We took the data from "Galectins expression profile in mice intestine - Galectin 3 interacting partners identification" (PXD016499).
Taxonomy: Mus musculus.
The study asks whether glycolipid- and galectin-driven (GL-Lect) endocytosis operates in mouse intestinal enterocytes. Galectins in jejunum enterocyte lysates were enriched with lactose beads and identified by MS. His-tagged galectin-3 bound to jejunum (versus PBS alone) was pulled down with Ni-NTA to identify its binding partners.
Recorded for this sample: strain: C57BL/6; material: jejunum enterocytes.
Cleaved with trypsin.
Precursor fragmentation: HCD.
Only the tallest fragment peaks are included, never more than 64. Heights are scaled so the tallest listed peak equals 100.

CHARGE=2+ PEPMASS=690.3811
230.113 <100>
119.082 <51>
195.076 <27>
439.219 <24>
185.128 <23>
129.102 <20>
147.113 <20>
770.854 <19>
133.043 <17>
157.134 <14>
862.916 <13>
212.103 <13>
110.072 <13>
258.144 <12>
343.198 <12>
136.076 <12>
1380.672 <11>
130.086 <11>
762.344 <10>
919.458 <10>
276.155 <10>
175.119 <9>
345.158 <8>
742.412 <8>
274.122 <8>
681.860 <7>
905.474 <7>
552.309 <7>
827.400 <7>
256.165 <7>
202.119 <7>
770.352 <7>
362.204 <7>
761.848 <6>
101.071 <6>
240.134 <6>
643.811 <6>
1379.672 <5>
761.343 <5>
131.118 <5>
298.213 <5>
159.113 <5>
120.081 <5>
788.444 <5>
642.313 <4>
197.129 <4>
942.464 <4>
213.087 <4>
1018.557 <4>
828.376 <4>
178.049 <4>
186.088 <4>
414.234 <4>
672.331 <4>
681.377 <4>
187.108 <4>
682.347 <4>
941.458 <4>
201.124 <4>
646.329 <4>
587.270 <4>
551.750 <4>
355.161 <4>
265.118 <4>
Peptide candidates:
1. RTEELIYLSQK, 0.90
PTMs: none; Formula: C61H102N16O20; Matched intensity: 16%; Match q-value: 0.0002; Source protein: Rho guanine nucleotide exchange factor 5 (Arhgef5, E9Q7D5); Position in protein: 1348-1358; Order taken from the database: R1-I6, S9-Q10
Peaks accounted for: 101.07: Imm-Q; 129.10: y1-H2O; 130.09: y1-NH3; 136.08: Imm-Y; 147.11: y1; 258.14: y2-NH3; 362.20: y3; 681.38: parent-H2O(2+); 742.41: b6; 905.47: b7; 1018.56: b8
Probably co-isolated: TQIAIC[+57.0215]PNNHEVHIYEK (3+), giving 230.11: b2; 276.16: y2; 343.20: b3; 414.23: b4; 439.22: y3; 1379.67: y11